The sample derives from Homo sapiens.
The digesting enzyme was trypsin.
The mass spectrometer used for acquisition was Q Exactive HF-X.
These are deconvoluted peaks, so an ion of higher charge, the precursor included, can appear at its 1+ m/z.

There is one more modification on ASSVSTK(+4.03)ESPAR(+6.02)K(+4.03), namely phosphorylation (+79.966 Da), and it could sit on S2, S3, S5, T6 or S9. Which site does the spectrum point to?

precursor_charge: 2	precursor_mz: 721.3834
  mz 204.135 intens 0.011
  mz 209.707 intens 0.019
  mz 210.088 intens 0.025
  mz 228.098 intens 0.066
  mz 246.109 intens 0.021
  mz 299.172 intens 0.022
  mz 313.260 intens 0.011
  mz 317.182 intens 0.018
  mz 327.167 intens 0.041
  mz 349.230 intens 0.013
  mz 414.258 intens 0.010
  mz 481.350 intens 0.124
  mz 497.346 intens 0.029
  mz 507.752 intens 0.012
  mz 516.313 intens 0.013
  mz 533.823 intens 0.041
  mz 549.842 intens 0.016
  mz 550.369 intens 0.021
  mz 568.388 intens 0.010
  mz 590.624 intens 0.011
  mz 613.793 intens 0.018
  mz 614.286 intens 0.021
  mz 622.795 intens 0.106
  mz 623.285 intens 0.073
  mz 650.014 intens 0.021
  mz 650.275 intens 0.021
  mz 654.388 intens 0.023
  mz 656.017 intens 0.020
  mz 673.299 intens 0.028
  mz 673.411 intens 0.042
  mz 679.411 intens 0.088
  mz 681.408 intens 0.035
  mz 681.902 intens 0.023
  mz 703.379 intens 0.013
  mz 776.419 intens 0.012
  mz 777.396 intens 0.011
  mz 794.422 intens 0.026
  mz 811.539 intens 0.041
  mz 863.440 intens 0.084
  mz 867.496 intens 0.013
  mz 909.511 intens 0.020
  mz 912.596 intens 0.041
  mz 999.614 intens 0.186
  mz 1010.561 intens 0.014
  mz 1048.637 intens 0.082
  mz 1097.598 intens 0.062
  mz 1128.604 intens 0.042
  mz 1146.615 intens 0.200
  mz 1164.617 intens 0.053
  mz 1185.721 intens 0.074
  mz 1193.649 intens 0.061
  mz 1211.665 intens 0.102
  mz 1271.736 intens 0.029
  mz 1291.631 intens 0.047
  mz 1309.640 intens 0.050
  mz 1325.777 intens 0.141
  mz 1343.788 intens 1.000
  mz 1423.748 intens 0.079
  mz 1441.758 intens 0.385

Checked against y(6) at 777.396, b(8) at 794.422 and y(7) at 909.511: S9 fits, no fit for T6. b(8) at 794.422, y(7) at 909.511 and y(8) at 1010.561 can be matched with the modification on S9, but not with it on S5. Evidence: b(3) at 246.109, b(8) at 794.422 and y(9) at 1097.598. Fits S9. Does not fit S3. The residue carrying it is S9: ASSVSTK(+4.03)ES(+79.97)PAR(+6.02)K(+4.03).

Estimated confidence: 99%
Fragment annotation:
1441.758 → precursor
999.614 → y(9)-H3PO4
481.350 → y(4)
679.411 → y(6)-H3PO4
863.440 → b(9)-H3PO4
1185.721 → y(11)-H3PO4
228.098 → b(3)-H2O
1097.598 → y(9)
1193.649 → b(12)-H3PO4
1291.631 → b(12)
327.167 → b(4)-H2O
811.539 → y(7)-H3PO4
794.422 → b(8)
246.109 → b(3)
550.369 → y(5)-H3PO4
909.511 → y(7)
549.842 → y(10)-H3PO4++
1010.561 → y(8)
777.396 → y(6)
313.260 → y(2)